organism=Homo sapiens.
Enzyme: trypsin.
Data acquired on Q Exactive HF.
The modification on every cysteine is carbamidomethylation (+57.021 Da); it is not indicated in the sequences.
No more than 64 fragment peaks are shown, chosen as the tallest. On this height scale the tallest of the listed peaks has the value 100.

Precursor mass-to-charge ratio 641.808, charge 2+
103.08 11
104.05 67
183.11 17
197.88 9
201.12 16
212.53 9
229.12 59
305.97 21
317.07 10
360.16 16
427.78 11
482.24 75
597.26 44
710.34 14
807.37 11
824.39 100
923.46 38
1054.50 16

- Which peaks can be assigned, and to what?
  482.24 y4, 597.26 y5, 710.34 y6, 824.39 y7, 923.46 y8, 1054.50 y9, 229.12 b2, 360.16 b3, 807.37 y7-NH3, 201.12 a2, 104.05 imm(M)

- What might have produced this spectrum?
  * IDMVNLDGSYR [secure, 99%]

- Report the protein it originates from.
  Low-density lipoprotein receptor-related protein 2 (LRP2, P98164), residues 491 to 501.

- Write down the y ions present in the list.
  y4, y5, y6, y7, y8 and y9.

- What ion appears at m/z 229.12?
  Assignment for m/z 229.12: b2, i.e. the first 2 residues (ID), charge 1+.